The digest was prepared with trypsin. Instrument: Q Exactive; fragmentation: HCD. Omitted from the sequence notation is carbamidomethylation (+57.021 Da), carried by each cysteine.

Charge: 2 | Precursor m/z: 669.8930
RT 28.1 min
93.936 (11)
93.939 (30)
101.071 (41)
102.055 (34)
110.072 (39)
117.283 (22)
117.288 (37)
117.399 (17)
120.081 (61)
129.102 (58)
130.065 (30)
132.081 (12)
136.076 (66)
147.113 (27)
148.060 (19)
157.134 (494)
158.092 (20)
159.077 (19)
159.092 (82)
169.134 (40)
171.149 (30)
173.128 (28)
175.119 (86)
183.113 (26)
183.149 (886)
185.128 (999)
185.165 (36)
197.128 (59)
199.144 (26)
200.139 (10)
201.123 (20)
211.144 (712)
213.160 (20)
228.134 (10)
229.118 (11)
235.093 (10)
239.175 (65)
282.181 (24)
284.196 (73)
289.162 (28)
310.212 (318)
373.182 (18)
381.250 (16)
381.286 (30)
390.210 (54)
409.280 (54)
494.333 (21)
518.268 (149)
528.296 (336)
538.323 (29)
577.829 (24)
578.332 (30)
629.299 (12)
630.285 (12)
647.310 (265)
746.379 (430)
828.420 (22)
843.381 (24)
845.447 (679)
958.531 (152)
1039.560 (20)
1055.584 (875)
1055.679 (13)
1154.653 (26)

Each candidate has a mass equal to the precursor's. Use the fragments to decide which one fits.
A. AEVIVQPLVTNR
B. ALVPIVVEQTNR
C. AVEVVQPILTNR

ALVPIVVEQTNR (B). Counting the matched b and y ions gives 3 for A, 16 for B and 3 for C.

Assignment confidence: 0.99
Ions assigned:
175.119	y1
289.162	y2
390.210	y3
518.268	y4
647.310	y5
746.379	y6
845.447	y7
958.531	y8
1055.584	y9
528.296	y9^2+
1154.653	y10
577.829	y10^2+
185.128	b2
284.196	b3
381.250	b4
494.333	b5
158.092	y1-17
373.182	y3-17
629.299	y5-18
630.285	y5-17
828.420	y7-17
157.134	a2
169.134	internal-VP-28
171.149	internal-VV-28
183.149	internal-PI-28
185.165	internal-LV-28
197.128	internal-VP
199.144	internal-VV
201.123	internal-VE-28
211.144	internal-PI
213.160	internal-LV
229.118	internal-VE
310.212	internal-LVP
409.280	internal-VPIV
538.323	internal-PIVVE
101.071	immonium Q
102.055	immonium E
578.332	y10^2+ M+1